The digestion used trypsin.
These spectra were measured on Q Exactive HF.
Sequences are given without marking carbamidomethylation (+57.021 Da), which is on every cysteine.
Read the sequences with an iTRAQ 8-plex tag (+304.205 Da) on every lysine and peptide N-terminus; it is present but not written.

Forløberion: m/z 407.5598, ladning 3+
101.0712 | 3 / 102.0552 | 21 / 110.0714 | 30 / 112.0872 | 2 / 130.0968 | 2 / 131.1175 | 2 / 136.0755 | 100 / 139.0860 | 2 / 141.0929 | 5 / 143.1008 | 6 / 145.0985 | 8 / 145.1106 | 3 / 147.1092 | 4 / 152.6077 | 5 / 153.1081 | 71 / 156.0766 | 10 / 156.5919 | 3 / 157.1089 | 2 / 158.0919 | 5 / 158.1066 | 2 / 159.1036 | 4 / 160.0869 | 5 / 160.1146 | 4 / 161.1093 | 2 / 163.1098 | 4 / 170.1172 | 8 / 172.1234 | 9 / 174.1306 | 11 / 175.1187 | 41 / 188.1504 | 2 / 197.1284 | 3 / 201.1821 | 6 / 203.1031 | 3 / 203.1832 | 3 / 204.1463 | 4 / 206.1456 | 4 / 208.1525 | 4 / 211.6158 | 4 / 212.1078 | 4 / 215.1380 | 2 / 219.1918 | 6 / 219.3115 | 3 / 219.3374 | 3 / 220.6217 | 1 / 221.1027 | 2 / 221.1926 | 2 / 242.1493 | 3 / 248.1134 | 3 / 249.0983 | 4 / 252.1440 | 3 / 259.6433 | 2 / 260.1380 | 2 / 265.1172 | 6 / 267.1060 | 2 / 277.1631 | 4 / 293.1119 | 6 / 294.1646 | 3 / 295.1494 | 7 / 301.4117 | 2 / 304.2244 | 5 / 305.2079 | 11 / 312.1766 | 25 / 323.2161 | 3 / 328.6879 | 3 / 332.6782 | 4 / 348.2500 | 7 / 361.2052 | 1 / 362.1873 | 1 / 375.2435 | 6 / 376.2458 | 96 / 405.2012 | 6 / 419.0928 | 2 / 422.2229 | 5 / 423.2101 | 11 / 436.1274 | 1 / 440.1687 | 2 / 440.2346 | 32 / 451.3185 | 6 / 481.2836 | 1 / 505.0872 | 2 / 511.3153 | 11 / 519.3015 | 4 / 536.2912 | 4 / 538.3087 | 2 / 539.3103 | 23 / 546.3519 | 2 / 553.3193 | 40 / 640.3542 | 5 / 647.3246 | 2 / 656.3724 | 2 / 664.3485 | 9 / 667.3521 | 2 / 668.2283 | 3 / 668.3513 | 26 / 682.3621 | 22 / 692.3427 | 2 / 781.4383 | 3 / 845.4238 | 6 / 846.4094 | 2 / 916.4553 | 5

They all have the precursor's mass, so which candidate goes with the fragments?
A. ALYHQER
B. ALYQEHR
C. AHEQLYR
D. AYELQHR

Answer D: AYELQHR. The matched b and y ions number 4 for A, 6 for B, 4 for C and 14 for D.

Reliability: 0.99
Marked peaks: 101.07 imm. Q, 102.06 imm. E, 110.07 imm. H, 112.09 imm. R-NH3, 136.08 imm. Y, 156.59 y2^2, 157.11 y1-H2O, 158.09 y1-NH3, 175.12 y1, 212.11 y3-NH3^2, 220.62 y3^2, 242.15 int. LQ, 265.12 int. YE-CO, 277.16 y4^2, 293.11 int. YE, 294.16 y2-H2O, 295.15 y2-NH3, 312.18 y2, 332.68 y5-H2O^2, 348.25 a1, 376.25 b1, 422.22 y3-H2O, 423.21 y6^2, 440.23 y3, 511.32 a2, 536.29 y4-NH3, 539.31 b2, 553.32 y4, 640.35 a3, 664.35 y5-H2O, 668.35 b3, 682.36 y5, 781.44 b4, 845.42 y6